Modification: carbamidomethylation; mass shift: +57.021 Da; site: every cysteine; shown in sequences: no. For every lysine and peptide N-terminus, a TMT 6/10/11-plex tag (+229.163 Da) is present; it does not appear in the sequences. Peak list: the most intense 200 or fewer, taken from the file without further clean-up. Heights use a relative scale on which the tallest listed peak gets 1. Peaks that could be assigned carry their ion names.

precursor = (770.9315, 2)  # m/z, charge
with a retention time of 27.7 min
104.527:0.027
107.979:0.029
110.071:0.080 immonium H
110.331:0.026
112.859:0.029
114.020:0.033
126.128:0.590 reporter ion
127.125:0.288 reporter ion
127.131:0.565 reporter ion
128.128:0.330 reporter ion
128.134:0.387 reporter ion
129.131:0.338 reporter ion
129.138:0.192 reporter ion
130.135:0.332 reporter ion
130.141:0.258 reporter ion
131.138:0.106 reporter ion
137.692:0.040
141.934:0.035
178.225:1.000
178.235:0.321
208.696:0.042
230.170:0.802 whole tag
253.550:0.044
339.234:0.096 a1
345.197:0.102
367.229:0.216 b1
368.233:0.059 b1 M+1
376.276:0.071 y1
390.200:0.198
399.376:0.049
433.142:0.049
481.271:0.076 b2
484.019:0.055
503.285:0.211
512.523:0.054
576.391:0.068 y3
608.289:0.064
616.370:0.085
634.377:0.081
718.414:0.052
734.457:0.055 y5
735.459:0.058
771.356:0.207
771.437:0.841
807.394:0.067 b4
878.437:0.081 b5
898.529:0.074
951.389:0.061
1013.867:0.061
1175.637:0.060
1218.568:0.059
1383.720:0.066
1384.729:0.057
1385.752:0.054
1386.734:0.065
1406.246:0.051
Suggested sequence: HNYYASISK
Match probability: 0.99
Modified residues: only the fixed ones; Intensity explained: 54%; Bonds covered: 6 of 8; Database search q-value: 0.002; Protein match: Phosphoglycerate mutase 2 (Pgam2, P16290); Species: Rattus norvegicus; Residues whose order the peaks leave open: I7-S8

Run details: Taxon: Rattus norvegicus. The protease used was trypsin. The measurements used Q Exactive as the mass spectrometer and HCD for fragmentation.